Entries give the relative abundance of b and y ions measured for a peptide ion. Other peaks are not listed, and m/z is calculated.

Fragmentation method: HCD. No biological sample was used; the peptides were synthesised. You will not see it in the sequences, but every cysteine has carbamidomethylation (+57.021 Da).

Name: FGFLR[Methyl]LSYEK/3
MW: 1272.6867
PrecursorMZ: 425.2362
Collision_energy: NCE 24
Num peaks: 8
147.113 4 y1
205.097 6 b2
276.155 1 y2
405.229 2 y6(2+)
461.771 8 y7(2+)
535.306 31 y8(2+)
563.816 100 y9(2+)
998.546 1 b8

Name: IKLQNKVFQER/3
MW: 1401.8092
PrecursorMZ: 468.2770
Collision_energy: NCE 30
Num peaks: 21
175.119 16 y1
242.186 12 b2
290.148 4 y4(2+)
304.162 10 y2
355.270 5 b3
363.237 6 b6(2+)
403.730 2 y6(2+)
412.771 1 b7(2+)
432.220 38 y3
460.751 8 y7(2+)
483.329 3 b4
579.289 100 y4
614.856 2 b10(2+)
645.370 47 y10(2+)
678.357 33 y5
725.467 8 b6
806.452 3 y6
824.535 3 b7
920.495 10 y7
1048.553 3 y8
1161.637 2 y9

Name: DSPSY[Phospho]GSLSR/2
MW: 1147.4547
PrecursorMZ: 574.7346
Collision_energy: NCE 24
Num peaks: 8
203.066 2 b2
262.151 1 y2
473.705 100 y8(2+)
517.221 3 y9(2+)
519.289 4 y5
762.318 2 y6
849.350 3 y7
946.403 5 y8

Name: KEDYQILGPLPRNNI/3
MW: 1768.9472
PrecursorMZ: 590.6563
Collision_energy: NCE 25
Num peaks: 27
132.102 2 y1
307.174 11 y5(2+)
332.650 19 b5(2+)
373.172 2 b3
389.193 18 b6(2+)
412.243 56 y7(2+)
440.754 36 y8(2+)
445.735 13 b7(2+)
474.245 14 b8(2+)
497.296 10 y9(2+)
516.289 2 y4
522.772 7 b9(2+)
536.235 3 b4
579.314 1 b10(2+)
613.342 100 y5
664.294 54 b5
726.426 7 y6
762.912 2 b13(2+)
777.378 100 b6
819.934 10 b14(2+)
821.433 1 y14(2+)
823.478 65 y7
880.500 97 y8
890.462 25 b7
947.483 36 b8
993.584 13 y9
1157.620 2 b10

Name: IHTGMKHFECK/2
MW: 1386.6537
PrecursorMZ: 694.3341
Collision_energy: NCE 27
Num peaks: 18
251.150 97 b2
307.143 36 y2
352.198 25 b3
436.186 7 y3
540.260 4 b5
541.266 4 b9(2+)
569.263 12 y9(2+)
583.254 14 y4
621.281 20 b10(2+)
637.792 66 y10(2+)
668.355 11 b6
720.313 22 y5
848.408 7 y6
952.482 8 b8
979.449 7 y7
1036.470 30 y8
1081.525 23 b9
1137.518 100 y9

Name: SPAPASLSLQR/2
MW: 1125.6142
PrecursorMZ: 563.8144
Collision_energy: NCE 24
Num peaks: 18
175.119 2 y1
185.092 31 b2
256.129 57 b3
303.178 2 y2
353.182 2 b4
416.262 2 y3
424.219 4 b5
436.253 100 y8(2+)
471.772 50 y9(2+)
503.294 10 y4
511.251 2 b6
520.298 14 y10(2+)
616.378 7 y5
624.335 2 b7
703.410 13 y6
774.447 11 y7
871.500 97 y8
942.537 25 y9

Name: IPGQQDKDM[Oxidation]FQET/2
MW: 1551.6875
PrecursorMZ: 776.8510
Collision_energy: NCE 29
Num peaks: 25
120.066 12 y1
211.144 20 b2
249.108 9 y2
268.166 6 b3
377.167 13 y3
396.224 16 b4
441.719 1 b8(2+)
515.237 5 b9(2+)
524.283 9 b5
579.243 4 y9(2+)
588.771 8 b10(2+)
639.310 22 b6
643.272 5 y10(2+)
652.801 29 b11(2+)
717.322 43 b12(2+)
720.309 100 y12(2+)
767.405 8 b7
882.432 10 b8
914.392 5 y7
1157.478 6 y9
1176.535 10 b10
1285.536 1 y10
1304.594 7 b11
1342.558 16 y11
1439.611 3 y12

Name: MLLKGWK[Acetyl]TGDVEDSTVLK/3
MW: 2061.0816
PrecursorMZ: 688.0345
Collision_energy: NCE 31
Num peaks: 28
147.113 19 y1
245.132 68 b2
260.197 31 y2
358.216 17 b3
359.265 12 y3
445.745 4 y8(2+)
450.262 8 b7(2+)
460.313 8 y4
486.311 7 b4
500.786 9 b8(2+)
543.332 10 b5
547.345 30 y5
586.810 7 b10(2+)
662.372 53 y6
667.346 3 y12(2+)
729.412 26 b6
791.415 100 y7
852.944 18 y15(2+)
890.483 45 y8
899.517 27 b7
909.486 40 y16(2+)
966.028 14 y17(2+)
1005.510 30 y9
1062.531 65 y10
1163.579 57 y11
1172.613 23 b10
1333.685 4 y12
1576.785 9 y14

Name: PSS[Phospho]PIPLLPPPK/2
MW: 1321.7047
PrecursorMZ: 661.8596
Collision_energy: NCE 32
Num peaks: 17
147.113 6 y1
185.092 6 b2
244.166 15 y2
341.218 34 y3
352.090 24 b3
381.250 11 y7(2+)
438.271 100 y4
551.355 5 y5
562.227 18 b5
659.280 2 b6
761.492 62 y7
772.364 6 b7
874.576 3 y8
885.448 11 b8
971.629 17 y9
982.501 1 b9
1225.659 2 y11

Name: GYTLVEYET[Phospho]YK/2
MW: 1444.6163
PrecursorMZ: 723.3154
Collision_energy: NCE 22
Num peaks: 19
147.113 4 y1
221.092 17 b2
310.176 5 y2
322.140 49 b3
435.224 30 b4
491.190 13 y3
506.207 4 y7(2+)
534.292 27 b5
562.749 4 y8(2+)
613.273 27 y9(2+)
620.233 12 y4
663.335 14 b6
783.296 35 y5
826.398 5 b7
912.339 86 y6
955.441 7 b8
1011.407 100 y7
1124.491 38 y8
1225.539 24 y9